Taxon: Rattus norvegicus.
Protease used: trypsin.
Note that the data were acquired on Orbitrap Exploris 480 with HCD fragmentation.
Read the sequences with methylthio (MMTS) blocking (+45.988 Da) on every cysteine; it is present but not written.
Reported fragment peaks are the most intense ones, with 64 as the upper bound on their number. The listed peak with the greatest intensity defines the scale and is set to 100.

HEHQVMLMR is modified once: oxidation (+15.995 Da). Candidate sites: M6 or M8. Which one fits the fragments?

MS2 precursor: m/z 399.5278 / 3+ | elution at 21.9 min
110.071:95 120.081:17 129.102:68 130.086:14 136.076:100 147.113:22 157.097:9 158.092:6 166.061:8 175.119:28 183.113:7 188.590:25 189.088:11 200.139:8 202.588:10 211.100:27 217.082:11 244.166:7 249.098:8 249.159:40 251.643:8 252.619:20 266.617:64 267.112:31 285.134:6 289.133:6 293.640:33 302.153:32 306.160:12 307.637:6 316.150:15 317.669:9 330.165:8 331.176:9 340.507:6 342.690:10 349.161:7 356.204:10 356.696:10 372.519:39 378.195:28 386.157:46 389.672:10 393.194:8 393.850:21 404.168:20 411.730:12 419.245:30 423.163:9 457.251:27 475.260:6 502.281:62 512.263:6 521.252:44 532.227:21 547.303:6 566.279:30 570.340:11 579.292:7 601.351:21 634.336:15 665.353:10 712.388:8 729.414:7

The site turns out to be M6: HEHQVM(+15.99)LMR. The ions y2 at 306.160, b6^2 at 389.672 and y3 at 419.245 fit M6 and not M8.

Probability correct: 99%
Labelled peaks: 110.071 is immonium H; 158.092 is y1-17; 175.119 is y1; 202.588 is b3^2; 249.098 is b2-18; 266.617 is b4^2; 267.112 is b2; 289.133 is y2-17; 306.160 is y2; 307.637 is b5-17^2; 316.150 is b5^2; 378.195 is precursor-64^3; 386.157 is b3-18; 389.672 is b6^2; 393.850 is precursor-17^3; 404.168 is b3; 419.245 is y3; 502.281 is y4-64; 521.252 is y8-18^2; 532.227 is b4; 566.279 is y4; 601.351 is y5-64; 665.353 is y5; 729.414 is y6-64